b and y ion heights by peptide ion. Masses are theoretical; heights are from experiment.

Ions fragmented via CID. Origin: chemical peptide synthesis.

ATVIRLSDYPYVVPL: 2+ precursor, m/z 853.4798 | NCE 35
328.223[11] "y3" | 541.346[2] "b5" | 640.338[11] "b11 2+" | 654.430[3] "b6" | 687.408[21] "y6"
689.872[63] "b12 2+" | 717.903[2] "y12 2+" | 739.406[97] "b13 2+" | 741.462[5] "b7" | 787.932[8] "b14 2+"
1019.552[31] "b9" | 1165.614[1] "y10" | 1279.668[5] "b11" | 1378.737[24] "b12" | 1477.805[100] "b13"

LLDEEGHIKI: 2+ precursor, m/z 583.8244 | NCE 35
227.175[17] "b2" | 260.197[14] "y2" | 342.202[14] "b3" | 373.281[9] "y3" | 413.227[1] "y7 2+"
454.230[3] "b8 2+" | 471.245[29] "b4" | 510.340[14] "y4" | 518.277[100] "b9 2+" | 527.282[42] "y9 2+"
567.361[20] "y5" | 600.288[2] "b5" | 657.309[1] "b6" | 696.404[15] "y6" | 794.368[15] "b7"
825.446[16] "y7" | 907.452[34] "b8" | 940.473[62] "y8" | 1035.547[7] "b9" | 1053.557[5] "y9"

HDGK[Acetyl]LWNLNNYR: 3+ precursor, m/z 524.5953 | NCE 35
175.119[4] "y1" | 240.614[3] "b4 2+" | 253.093[2] "b2" | 283.638[5] "y4 2+" | 297.156[10] "b5 2+"
338.182[13] "y2" | 340.180[16] "y5 2+" | 390.195[68] "b6 2+" | 397.201[17] "y6 2+" | 447.217[39] "b7 2+"
452.225[21] "y3" | 480.220[26] "b4" | 490.241[35] "y7 2+" | 503.759[100] "b8 2+" | 546.783[5] "y8 2+"
560.780[10] "b9 2+" | 566.268[80] "y4" | 593.304[68] "b5" | 617.802[15] "b10 2+" | 679.352[49] "y5"
699.333[3] "b11 2+" | 779.383[18] "b6" | 793.395[43] "y6" | 893.426[15] "b7" | 979.474[5] "y7"
1006.510[2] "b8"

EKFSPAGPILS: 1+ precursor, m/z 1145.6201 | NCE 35
429.271[4] "y4" | 486.292[4] "y5" | 557.329[2] "y6" | 654.382[75] "y7" | 660.335[6] "b6"
717.357[9] "b7" | 741.414[26] "y8" | 814.409[1] "b8" | 888.483[8] "y9" | 927.493[26] "b9"
1016.578[11] "y10" | 1040.578[100] "b10"

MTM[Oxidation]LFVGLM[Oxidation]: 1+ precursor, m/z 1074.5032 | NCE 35
336.159[1] "y3" | 380.131[3] "b3" | 435.227[20] "y4" | 493.215[5] "b4" | 582.296[16] "y5"
640.283[21] "b5" | 695.380[6] "y6" | 739.352[74] "b6" | 796.373[22] "b7" | 842.415[6] "y7"
909.457[100] "b8" | 943.463[2] "y8"

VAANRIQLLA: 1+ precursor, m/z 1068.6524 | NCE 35
512.294[25] "b5" | 625.378[9] "b6" | 713.467[9] "y6" | 753.437[15] "b7" | 827.510[8] "y7"
866.521[27] "b8" | 898.547[9] "y8" | 969.584[3] "y9" | 979.605[100] "b9"

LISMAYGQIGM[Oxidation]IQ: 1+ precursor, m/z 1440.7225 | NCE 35
464.217[1] "y4" | 516.285[1] "b5" | 577.301[2] "y5" | 679.348[2] "b6" | 705.360[4] "y6"
762.381[15] "y7" | 864.428[19] "b8" | 925.445[21] "y8" | 977.512[40] "b9" | 996.482[13] "y9"
1034.534[12] "b10" | 1127.522[6] "y10" | 1181.569[39] "b11" | 1214.554[26] "y11" | 1294.653[100] "b12"
1327.638[2] "y12"

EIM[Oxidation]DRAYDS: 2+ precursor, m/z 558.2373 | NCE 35
221.077[54] "y2" | 243.134[8] "b2" | 384.140[38] "y3" | 437.174[21] "y7 2+" | 455.177[8] "y4"
493.716[29] "y8 2+" | 505.716[100] "b8 2+" | 661.297[4] "b5" | 726.305[12] "y6" | 732.334[17] "b6"
873.341[25] "y7" | 895.398[50] "b7" | 1010.425[12] "b8"

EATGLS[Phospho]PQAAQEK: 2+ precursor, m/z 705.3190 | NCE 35
201.087[2] "b2" | 276.155[14] "y2" | 302.135[3] "b3" | 337.677[3] "y6 2+" | 359.156[3] "b4"
386.203[7] "y7 2+" | 404.214[21] "y3" | 469.703[2] "y8 2+" | 472.240[14] "b5" | 475.251[50] "y4"
526.245[2] "y9 2+" | 546.288[26] "y5" | 554.755[21] "y10 2+" | 605.279[100] "y11 2+" | 639.239[12] "b6"
640.798[5] "y12 2+" | 674.347[13] "y6" | 736.291[1] "b7" | 771.400[54] "y7" | 864.350[2] "b8"
935.387[9] "b9" | 938.398[70] "y8" | 1006.424[6] "b10" | 1051.482[7] "y9" | 1108.503[11] "y10"
1134.483[5] "b11" | 1209.551[2] "y11" | 1263.525[6] "b12"

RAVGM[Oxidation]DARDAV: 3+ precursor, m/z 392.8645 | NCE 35
118.086[4] "y1" | 228.146[1] "b2" | 266.139[27] "b5 2+" | 304.150[1] "y3" | 323.661[14] "y6 2+"
327.214[7] "b3" | 359.171[17] "b7 2+" | 384.235[27] "b4" | 425.690[2] "y8 2+" | 437.222[5] "b8 2+"
460.251[13] "y4" | 475.224[2] "y9 2+" | 494.735[14] "b9 2+" | 530.254[100] "b10 2+" | 531.271[78] "b5"
646.298[21] "b6"

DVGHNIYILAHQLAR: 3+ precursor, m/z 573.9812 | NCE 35
175.119[2] "y1" | 215.103[3] "b2" | 246.156[3] "y2" | 312.682[20] "y5 2+" | 348.201[7] "y6 2+"
359.240[10] "y3" | 400.190[4] "b7 2+" | 404.743[13] "y7 2+" | 409.183[6] "b4" | 456.732[6] "b8 2+"
461.285[7] "y8 2+" | 487.299[30] "y4" | 513.274[7] "b9 2+" | 523.226[4] "b5" | 542.817[14] "y9 2+"
548.793[3] "b10 2+" | 599.359[11] "y10 2+" | 617.322[8] "b11 2+" | 624.358[50] "y5" | 636.310[8] "b6"
656.380[46] "y11 2+" | 681.352[9] "b12 2+" | 695.395[33] "y6" | 724.910[14] "y12 2+" | 737.894[4] "b13 2+"
753.420[100] "y13 2+" | 773.412[8] "b14 2+" | 799.373[13] "b7" | 802.955[2] "y14 2+" | 808.479[20] "y7"
912.457[20] "b8" | 921.563[6] "y8" | 1025.542[4] "b9" | 1084.626[4] "y9" | 1096.579[9] "b10"

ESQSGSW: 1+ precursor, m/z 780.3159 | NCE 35
292.129[5] "y2" | 345.140[7] "b3" | 349.151[7] "y3" | 432.173[23] "b4" | 436.183[25] "y4"
489.194[32] "b5" | 564.241[39] "y5" | 576.226[100] "b6" | 651.273[7] "y6"